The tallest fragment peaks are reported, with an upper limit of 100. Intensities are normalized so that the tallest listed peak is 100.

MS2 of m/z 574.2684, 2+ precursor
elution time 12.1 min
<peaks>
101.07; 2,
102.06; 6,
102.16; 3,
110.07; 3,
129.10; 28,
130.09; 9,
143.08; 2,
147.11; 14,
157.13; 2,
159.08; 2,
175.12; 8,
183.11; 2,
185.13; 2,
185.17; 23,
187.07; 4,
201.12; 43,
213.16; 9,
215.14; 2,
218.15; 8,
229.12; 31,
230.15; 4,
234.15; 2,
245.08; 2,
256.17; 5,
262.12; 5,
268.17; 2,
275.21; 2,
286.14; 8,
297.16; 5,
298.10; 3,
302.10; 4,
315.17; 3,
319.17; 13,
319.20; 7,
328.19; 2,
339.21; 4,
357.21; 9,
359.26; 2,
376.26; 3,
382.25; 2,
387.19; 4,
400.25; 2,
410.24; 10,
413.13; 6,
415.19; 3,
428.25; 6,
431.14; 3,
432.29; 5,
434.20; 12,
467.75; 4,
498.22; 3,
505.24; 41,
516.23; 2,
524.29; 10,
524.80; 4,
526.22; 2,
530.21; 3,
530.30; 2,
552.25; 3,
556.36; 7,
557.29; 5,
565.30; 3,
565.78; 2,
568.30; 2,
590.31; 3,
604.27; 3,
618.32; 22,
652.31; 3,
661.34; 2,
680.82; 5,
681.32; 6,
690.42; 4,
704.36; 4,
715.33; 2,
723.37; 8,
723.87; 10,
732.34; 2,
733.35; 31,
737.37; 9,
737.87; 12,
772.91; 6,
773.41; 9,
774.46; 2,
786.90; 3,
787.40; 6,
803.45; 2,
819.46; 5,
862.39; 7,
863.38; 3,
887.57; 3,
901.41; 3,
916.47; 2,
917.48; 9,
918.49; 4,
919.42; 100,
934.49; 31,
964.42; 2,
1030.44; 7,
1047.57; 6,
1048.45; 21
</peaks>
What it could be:
- VEGEDIADSGR (confidence 99%)
Modified residues: none
Monoisotopic mass: 1146.5153 Da
Share of listed intensity explained: 49%
Stretches of unproven order: S9-G10
Fragment ions: imm(E) (102.06); int. IA-CO (157.13); int. EG-CO (159.08); y1 (175.12); int. IA (185.13); int. EG (187.07); a2 (201.12); b2 (229.12); int. ED (245.08); b3 (286.14); int. GED (302.10); y3 (319.17); a4 (387.19); b4 (415.19); int. EGED (431.14); y4 (434.20); y5 (505.24); b5 (530.21); y6 (618.32); y7 (733.35); y8 (862.39); y9-H2O (901.41); y9 (919.42); y10-H2O (1030.44); y10 (1048.45)

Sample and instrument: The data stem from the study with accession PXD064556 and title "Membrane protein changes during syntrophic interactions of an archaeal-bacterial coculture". Species in the dataset: Nitratidesulfovibrio vulgaris str. Hildenborough and Methanococcus maripaludis S2. Experimental condition: material: whole cells; medium: CCMA medium, anaerobic, 37 °C; time: stationary phase. Protease for the digest: trypsin. Instrument and fragmentation method: Orbitrap Exploris 480, HCD.